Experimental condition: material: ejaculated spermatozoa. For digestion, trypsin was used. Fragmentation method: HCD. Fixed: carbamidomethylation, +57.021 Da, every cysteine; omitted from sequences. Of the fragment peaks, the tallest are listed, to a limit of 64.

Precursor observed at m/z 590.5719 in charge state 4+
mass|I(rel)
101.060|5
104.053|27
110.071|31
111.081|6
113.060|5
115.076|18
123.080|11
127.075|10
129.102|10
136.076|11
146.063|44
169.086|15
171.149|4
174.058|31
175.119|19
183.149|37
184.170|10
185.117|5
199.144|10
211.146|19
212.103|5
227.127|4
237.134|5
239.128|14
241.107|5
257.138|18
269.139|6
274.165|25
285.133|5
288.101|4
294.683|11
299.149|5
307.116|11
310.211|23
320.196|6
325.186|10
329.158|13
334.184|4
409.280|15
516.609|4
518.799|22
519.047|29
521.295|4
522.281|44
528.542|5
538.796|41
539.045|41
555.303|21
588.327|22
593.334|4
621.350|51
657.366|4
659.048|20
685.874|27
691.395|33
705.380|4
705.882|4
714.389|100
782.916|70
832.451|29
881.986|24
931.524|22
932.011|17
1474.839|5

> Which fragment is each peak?
175.119 = y1+, 294.683 = y4++, 593.334 = y10++, 657.366 = y12++, 685.874 = y13++, 714.389 = y14++, 782.916 = y15++, 522.281 = y15+++, 832.451 = y16++, 555.303 = y16+++, 881.986 = y17++, 588.327 = y17+++, 931.524 = y18++, 621.350 = y18+++, 659.048 = y19+++, 691.395 = y20+++, 518.799 = y20++++, 174.058 = b1+, 288.101 = b2+, 705.380 = y14-H2O++, 705.882 = y14-NH3++, 146.063 = a1+, 171.149 = internal VV-CO, 183.149 = internal PI-CO, 199.144 = internal VV, 211.146 = internal PI, 212.103 = internal NP, 237.134 = internal VH, 310.211 = internal PIV, 325.186 = internal NPI, 409.280 = internal PIVV, 104.053 = imm(M), 110.071 = imm(H), 519.047 = y20++++ isotope

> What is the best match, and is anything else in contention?
(+42.01)-MNPIVVVHGGGAGPISKDRKER - 99%